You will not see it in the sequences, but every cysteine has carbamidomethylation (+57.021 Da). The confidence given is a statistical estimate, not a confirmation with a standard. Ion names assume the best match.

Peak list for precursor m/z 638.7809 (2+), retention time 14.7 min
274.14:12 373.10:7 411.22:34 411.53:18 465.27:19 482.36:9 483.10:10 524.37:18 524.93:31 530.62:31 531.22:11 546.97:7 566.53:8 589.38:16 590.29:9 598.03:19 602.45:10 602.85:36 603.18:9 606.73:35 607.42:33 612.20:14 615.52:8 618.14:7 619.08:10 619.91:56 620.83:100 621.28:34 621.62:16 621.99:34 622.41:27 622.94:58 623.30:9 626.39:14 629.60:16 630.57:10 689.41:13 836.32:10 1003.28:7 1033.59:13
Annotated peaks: 373.10 = y3, 618.14 = y6, 689.41 = y7, 836.32 = y8, 530.62 = y10 2+, 1033.59 = b10, 629.60 = parent-H2O 2+
Suggested sequence: SEHSM(ox)AASSEPK, 90%
Modifications: oxidation on M5
Calculated monoisotopic mass: 1275.5401 Da
Precursor error: +5.6 ppm
Backbone bonds with an ion: 6 of 11
Neutral mass: 1275.547 Da

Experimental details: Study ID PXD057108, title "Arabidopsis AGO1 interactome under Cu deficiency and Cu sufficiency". Material from Arabidopsis thaliana was analysed. Recorded for this sample: strain: Col-0; material: seedlings; time: 12 days growth; extract: Strep-Tactin affinity purification of TST-AGO1 complexes. Digestion was done with trypsin. Instrument used: Orbitrap Fusion. Fragmentation used: CID. Fragment masses are of low resolution, good to about 0.5 m/z.